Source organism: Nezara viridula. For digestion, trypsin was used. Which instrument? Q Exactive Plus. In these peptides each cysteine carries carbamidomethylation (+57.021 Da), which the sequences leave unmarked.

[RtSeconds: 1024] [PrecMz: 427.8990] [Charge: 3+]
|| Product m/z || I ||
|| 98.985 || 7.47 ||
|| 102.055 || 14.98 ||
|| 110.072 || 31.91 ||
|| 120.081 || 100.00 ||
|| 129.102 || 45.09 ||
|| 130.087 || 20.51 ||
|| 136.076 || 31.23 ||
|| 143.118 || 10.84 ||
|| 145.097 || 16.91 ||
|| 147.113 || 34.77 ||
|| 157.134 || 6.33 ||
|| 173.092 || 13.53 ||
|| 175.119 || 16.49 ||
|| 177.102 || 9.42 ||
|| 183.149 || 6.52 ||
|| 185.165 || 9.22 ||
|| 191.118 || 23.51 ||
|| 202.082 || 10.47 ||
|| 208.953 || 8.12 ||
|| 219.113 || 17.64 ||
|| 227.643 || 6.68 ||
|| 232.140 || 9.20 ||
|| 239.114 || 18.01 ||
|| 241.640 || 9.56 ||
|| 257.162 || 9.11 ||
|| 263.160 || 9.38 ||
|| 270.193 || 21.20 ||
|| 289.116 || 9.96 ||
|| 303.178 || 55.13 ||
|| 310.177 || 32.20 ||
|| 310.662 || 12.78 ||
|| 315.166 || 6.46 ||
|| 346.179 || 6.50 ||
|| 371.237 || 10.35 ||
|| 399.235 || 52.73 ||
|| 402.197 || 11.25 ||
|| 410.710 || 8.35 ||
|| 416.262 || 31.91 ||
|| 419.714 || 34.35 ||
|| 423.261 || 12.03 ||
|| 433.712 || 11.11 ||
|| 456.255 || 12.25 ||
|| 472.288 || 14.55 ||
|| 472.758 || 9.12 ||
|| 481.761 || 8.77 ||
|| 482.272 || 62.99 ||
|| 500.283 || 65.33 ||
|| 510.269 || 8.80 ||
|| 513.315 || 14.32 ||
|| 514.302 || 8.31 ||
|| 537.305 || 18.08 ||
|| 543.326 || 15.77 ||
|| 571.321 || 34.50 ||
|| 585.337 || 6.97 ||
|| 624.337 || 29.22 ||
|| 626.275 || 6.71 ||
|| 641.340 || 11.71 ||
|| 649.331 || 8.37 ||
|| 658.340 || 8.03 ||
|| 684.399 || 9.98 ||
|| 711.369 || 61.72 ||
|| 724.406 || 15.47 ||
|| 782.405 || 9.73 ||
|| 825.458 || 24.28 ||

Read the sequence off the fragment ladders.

The 3+ precursor at m/z 427.8990 corresponds to a neutral mass of 1280.675 Da.

Starting from water plus a proton (19.018), the y series reads from the C-terminus:
y1 147.113: +128.095 = K
y2 310.177: +163.064 = Y
y3 423.261: +113.084 = L/I
y4 537.305: +114.044 = N
y5 624.337: +87.032 = S
y6 711.369: +87.032 = S
y7 782.405: +71.036 = A
Last y ion to whole peptide (MH+): 499.28 = residues not identified by this step

Beginning at a proton (1.007), read the b ions from the N-terminus:
b2 270.193: +269.186 = a gap consistent with L/I + R
b3 399.235: +129.042 = E
b4 500.283: +101.048 = T
b5 571.321: +71.038 = A

Partial sequence: [gap 269.186]ETASSNLYK. L stands for leucine or isoleucine, which have the same mass.

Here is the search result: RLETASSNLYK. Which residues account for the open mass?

269.186: RL, 269.185 by calculation
The whole peptide comes to 1280.672 Da, against 1280.675 measured.

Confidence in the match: 0.99
Peak annotations: 102.055 -> E immonium; 129.102 -> y1-H2O; 130.087 -> y1-NH3; 136.076 -> Y immonium; 145.097 -> int. TA-CO; 147.113 -> y1; 173.092 -> int. TA; 191.118 -> b3-H2O++; 202.082 -> int. SN; 241.640 -> b4-H2O++; 270.193 -> b2; 289.116 -> int. SSN; 310.177 -> y2; 315.166 -> int. SNL; 371.237 -> a3; 399.235 -> b3; 402.197 -> int. SSNL; 423.261 -> y3; 433.712 -> y8-NH3++; 472.288 -> a4; 482.272 -> b4-H2O; 500.283 -> b4; 537.305 -> y4; 543.326 -> a5; 571.321 -> b5; 624.337 -> y5; 641.340 -> parent++; 711.369 -> y6; 782.405 -> y7